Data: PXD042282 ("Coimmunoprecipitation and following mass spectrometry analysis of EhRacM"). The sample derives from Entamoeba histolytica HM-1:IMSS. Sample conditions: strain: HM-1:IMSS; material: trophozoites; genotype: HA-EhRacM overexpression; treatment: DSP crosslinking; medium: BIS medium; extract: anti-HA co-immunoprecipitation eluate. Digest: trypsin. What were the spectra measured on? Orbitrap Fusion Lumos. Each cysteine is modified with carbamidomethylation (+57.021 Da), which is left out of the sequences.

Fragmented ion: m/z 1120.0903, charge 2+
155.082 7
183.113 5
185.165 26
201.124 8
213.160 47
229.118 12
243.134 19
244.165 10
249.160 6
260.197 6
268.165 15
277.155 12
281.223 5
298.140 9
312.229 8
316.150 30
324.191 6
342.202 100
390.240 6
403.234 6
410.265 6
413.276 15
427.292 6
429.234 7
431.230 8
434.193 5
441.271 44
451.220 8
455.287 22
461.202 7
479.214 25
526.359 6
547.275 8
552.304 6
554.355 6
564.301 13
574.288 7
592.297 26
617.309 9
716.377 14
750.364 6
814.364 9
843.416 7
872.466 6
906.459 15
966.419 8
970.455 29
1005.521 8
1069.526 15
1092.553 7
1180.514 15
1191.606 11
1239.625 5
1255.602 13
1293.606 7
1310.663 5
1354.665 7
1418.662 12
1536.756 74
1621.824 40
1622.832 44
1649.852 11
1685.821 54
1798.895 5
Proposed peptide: VLEVLPGLYWVGVM(ox)DYELK
ID confidence: 99%
Mods: oxidation on M14
Chemical formula: C107H163N21O29S
Calculated mass: 2238.1646 Da
Mass error: +0.6 ppm
Intensity explained: 60%
Backbone bonds with an ion: 11 of 18
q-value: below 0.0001
From protein: Type A flavoprotein, putative (EHI_159860, C4LX61)
Taxon: Entamoeba histolytica
Measured neutral mass: 2238.166 Da
Annotated peaks: 185.165 a2, 213.160 b2, 260.197 y2, 268.165 internal-LPG, 324.191 b3-18, 342.202 b3, 413.276 a4, 431.230 internal-PGLY, 441.271 b4, 455.287 internal-LEVL, 526.359 a5, 552.304 y4, 554.355 b5, 617.309 internal-PGLYW, 716.377 internal-PGLYWV, 750.364 y6-64, 814.364 y6, 843.416 y14^2, 906.459 y8-64, 970.455 y8, 1005.521 y9-64, 1069.526 y9, 1191.606 y10-64, 1255.602 y10, 1354.665 y11-64, 1418.662 y11, 1621.824 y14-64, 1622.832 y14-64 iso1, 1685.821 y14, 1798.895 y15